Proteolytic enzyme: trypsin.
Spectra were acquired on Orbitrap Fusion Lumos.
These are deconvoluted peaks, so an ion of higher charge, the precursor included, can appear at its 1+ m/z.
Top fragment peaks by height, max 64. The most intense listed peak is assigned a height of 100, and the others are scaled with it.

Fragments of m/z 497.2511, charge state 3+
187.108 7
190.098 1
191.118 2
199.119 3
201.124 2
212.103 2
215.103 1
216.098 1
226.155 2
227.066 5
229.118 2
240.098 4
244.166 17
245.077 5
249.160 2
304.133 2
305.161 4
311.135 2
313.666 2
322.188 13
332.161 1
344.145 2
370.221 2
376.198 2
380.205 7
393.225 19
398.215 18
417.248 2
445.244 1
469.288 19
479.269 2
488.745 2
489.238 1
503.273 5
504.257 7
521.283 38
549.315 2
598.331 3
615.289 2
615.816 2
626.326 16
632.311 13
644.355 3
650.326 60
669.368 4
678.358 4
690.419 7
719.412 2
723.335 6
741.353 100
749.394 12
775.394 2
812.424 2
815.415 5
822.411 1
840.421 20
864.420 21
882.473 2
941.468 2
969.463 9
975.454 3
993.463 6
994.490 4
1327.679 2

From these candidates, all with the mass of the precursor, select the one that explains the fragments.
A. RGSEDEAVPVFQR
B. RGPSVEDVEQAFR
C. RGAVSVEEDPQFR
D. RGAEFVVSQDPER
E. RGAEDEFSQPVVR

B; RGPSVEDVEQAFR. Matched b and y ions stand at 1 for A, 13 for B, 1 for C, 1 for D and 0 for E.

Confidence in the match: 99%
Fragment annotation: 322.188 -> y2 | 393.225 -> y3 | 521.283 -> y4 | 650.326 -> y5 | 749.394 -> y6 | 864.420 -> y7 | 993.463 -> y8 | 398.215 -> b4 | 626.326 -> b6 | 313.666 -> b6²⁺ | 741.353 -> b7 | 840.421 -> b8 | 969.463 -> b9 | 305.161 -> y2-NH3 | 376.198 -> y3-NH3 | 503.273 -> y4-H2O | 504.257 -> y4-NH3 | 632.311 -> y5-H2O | 975.454 -> y8-H2O | 380.205 -> b4-H2O | 479.269 -> b5-H2O | 723.335 -> b7-H2O | 822.411 -> b8-H2O | 370.221 -> a4 | 598.331 -> a6 | 812.424 -> a8 | 941.468 -> a9 | 187.108 -> int(SV) | 201.124 -> int(VE-CO) | 215.103 -> int(DV) | 227.066 -> int(ED-H2O) | 229.118 -> int(VE) | 245.077 -> int(ED) | 344.145 -> int(VED)